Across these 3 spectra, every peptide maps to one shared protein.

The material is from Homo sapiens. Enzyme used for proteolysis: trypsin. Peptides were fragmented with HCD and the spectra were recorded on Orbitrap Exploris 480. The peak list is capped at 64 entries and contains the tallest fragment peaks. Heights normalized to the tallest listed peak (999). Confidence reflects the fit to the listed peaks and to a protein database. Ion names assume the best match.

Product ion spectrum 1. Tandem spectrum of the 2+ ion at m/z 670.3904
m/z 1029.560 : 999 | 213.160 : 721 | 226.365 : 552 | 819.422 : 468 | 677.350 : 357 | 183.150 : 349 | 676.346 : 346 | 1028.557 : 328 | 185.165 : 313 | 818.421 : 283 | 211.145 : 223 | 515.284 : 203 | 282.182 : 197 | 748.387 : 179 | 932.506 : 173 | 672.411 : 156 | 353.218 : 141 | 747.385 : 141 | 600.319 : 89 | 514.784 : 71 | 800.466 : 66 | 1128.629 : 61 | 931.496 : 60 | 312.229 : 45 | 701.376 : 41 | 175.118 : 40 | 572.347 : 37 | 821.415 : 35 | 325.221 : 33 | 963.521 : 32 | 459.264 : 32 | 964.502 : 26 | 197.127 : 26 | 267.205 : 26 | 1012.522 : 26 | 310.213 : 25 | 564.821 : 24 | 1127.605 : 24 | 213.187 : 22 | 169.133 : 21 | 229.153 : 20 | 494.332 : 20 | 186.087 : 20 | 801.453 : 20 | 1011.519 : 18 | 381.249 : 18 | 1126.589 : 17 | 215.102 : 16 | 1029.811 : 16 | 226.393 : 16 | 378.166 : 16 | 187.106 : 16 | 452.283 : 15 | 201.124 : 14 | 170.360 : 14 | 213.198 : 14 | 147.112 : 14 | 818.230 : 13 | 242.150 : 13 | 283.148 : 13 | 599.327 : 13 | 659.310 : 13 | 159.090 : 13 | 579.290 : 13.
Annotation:
175.118  y1
579.290  y5
676.346  y6
747.385  y7
818.421  y8
931.496  y9
1028.557  y10
514.784  y10^2
1127.605  y11
213.160  b2
312.229  b3
659.310  y6-17
1011.519  y10-17
185.165  a2
282.182  PLA internal
310.213  LVP internal
353.218  PLAA internal
381.249  VPLA internal
Putative peptide: VLVPLAAPSMSVR
Confidence: confident, 99%
Looks chimeric with: VDYYEVLGVQR [z=2] - b2 215.102, b3 378.166, y7 800.466, y8 963.521, y9 1126.589

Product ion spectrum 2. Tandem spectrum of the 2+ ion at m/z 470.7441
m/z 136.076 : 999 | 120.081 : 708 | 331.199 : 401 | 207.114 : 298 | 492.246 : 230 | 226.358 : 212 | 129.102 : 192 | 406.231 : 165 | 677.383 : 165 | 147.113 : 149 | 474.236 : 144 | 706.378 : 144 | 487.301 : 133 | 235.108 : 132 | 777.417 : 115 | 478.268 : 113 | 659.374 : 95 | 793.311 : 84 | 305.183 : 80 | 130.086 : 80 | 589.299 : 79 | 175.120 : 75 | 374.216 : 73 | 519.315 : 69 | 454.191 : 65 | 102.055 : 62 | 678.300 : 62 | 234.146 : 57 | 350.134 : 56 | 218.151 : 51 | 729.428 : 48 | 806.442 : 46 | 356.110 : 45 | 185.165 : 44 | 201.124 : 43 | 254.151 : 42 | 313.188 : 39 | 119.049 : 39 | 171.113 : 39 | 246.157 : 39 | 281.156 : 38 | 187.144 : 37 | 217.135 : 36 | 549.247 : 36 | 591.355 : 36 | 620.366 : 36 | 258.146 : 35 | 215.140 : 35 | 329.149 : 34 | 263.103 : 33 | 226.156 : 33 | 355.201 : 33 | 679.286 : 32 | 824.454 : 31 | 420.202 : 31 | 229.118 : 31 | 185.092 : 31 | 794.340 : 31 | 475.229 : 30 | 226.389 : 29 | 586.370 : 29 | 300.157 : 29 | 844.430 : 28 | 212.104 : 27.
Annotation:
147.113  y1
234.146  y2
331.199  y3
478.268  y4
591.355  y5
706.378  y6
777.417  y7
235.108  b2
350.134  b3
129.102  y1-18
130.086  y1-17
313.188  y3-18
207.114  a2
185.092  PS internal
201.124  DI-28 internal
229.118  DI internal
300.157  ADI internal
120.081  F immonium
136.076  Y immonium
Putative peptide: YADIFPSK
Confidence: confident, 99%

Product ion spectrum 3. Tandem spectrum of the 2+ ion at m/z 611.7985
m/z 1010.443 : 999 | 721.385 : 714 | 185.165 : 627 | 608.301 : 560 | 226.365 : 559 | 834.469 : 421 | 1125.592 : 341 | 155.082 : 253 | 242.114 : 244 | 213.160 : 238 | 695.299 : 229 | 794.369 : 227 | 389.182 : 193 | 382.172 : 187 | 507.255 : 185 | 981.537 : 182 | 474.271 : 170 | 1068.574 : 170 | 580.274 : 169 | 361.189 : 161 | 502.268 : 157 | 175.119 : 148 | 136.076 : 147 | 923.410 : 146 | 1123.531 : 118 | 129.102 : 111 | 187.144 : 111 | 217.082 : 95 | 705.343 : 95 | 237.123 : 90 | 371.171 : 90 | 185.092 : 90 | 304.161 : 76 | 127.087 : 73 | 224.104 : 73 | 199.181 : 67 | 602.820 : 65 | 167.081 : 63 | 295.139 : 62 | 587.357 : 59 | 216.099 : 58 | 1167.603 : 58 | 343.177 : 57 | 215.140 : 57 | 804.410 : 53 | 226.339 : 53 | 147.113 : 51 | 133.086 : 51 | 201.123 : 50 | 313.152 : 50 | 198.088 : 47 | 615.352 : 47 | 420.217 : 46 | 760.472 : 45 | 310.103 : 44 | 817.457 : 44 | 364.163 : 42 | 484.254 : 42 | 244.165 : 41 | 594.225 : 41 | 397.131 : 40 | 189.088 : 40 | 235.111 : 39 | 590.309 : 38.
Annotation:
175.119  y1
304.161  y2
580.274  y4
695.299  y5
794.369  y6
923.410  y7
1010.443  y8
1123.531  y9
213.160  b2
185.165  a2
Putative peptide: VLSEVDFEER
Confidence: probable, 90%

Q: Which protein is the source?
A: Protein capicua homolog (CIC, Q96RK0).